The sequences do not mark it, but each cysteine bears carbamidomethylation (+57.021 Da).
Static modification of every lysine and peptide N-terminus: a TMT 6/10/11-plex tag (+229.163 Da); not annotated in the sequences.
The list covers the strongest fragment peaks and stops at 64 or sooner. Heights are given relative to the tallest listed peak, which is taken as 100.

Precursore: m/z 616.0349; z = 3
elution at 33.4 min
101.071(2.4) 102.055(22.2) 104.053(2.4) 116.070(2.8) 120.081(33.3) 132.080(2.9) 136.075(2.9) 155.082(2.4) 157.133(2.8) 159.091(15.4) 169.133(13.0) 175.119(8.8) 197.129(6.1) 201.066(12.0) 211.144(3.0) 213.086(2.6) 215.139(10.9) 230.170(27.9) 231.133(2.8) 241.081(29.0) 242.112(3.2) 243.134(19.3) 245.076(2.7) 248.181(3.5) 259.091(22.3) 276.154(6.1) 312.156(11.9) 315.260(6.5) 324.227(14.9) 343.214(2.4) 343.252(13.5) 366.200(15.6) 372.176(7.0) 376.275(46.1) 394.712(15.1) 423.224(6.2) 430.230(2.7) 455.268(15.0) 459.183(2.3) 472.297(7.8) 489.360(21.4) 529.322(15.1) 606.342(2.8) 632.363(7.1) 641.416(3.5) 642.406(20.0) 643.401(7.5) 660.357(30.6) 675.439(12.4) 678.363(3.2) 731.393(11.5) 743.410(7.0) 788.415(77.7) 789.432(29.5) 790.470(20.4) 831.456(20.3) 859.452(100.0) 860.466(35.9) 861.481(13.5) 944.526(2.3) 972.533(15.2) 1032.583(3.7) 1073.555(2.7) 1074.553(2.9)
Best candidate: IIGEFAPVDWIK - 99%
Elemental formula: C84[13C]8H142N16[15N]2O21; Calculated mass: 1845.0806 Da; Error: +1.2 ppm; Explained intensity: 30%; Cleavages seen: 7 of 11; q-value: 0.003; Stretches of unproven order: I2-E4, A6-V8
Annotation: 102.055 = immonium E | 120.081 = immonium F | 159.091 = immonium W | 230.170 = intact tag | 312.156 = internal PVD | 315.260 = a1 | 343.252 = b1 | 376.275 = y1 | 489.360 = y2 | 529.322 = y7^2 | 642.406 = b4 | 675.439 = y3 | 743.410 = y11-H2O^2 | 790.470 = y4

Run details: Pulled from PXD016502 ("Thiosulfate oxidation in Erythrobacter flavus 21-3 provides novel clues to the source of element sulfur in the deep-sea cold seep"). The sample was taken from Qipengyuania flava. Recorded for this sample: strain: 21-3; genome: CP032228; material: cells; genotype: wild type; medium: 2216E marine broth in artificial seawater. Digestion protease: trypsin. Recorded with HCD fragmentation (instrument: Q Exactive Plus).